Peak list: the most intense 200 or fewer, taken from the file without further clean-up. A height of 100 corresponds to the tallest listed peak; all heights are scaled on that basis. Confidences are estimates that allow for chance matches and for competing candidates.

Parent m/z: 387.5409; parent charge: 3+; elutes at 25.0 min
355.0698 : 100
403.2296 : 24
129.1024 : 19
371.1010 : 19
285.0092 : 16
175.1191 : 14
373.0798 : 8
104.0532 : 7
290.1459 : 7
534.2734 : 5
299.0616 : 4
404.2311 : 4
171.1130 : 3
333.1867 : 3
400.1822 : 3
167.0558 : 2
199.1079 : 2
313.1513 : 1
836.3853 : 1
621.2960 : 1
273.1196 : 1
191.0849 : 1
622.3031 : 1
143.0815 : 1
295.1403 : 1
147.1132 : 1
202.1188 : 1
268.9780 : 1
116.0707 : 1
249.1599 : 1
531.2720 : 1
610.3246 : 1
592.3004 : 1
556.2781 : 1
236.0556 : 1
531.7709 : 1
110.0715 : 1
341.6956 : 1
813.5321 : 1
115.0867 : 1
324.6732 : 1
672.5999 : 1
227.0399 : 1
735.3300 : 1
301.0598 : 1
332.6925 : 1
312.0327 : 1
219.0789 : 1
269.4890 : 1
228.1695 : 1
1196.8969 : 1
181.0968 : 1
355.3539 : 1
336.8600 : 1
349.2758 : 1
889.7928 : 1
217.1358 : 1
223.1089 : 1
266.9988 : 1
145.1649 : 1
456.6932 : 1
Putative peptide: VKPTNSMIDR [secure, 99%]
Modified residues: none | Elemental formula: C48H85N15O16S | Theoretical neutral mass: 1159.6019 Da | Mass error: -0.9 ppm | Matched intensity: 28% | Cleavages seen: 8 of 9 | Measured neutral mass: 1159.601 Da | Residues whose order the peaks leave open: T4-N5
What each peak is:
| m/z | ion |
|---|---|
| 104.05 | M immonium |
| 175.12 | y1 |
| 202.12 | y3^2 |
| 228.17 | b2 |
| 273.12 | y2-NH3 |
| 290.15 | y2 |
| 295.14 | int(PTN-H2O) |
| 313.15 | int(PTN) |
| 400.18 | int(PTNS) |
| 403.23 | y3 |
| 404.23 | y3 M+1 |
| 531.27 | y9^2 |
| 531.77 | y9^2 M+1 |
| 534.27 | y4 |
| 610.32 | b6-NH3 |
| 621.30 | y5 |
| 622.30 | y5 M+1 |
| 836.39 | y7 |

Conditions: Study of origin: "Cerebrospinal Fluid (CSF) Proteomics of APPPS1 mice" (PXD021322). Species of origin: Mus musculus. The sample: material: cerebrospinal fluid; time: adult. Digestion: trypsin. Which instrument and fragmentation? Q Exactive and HCD.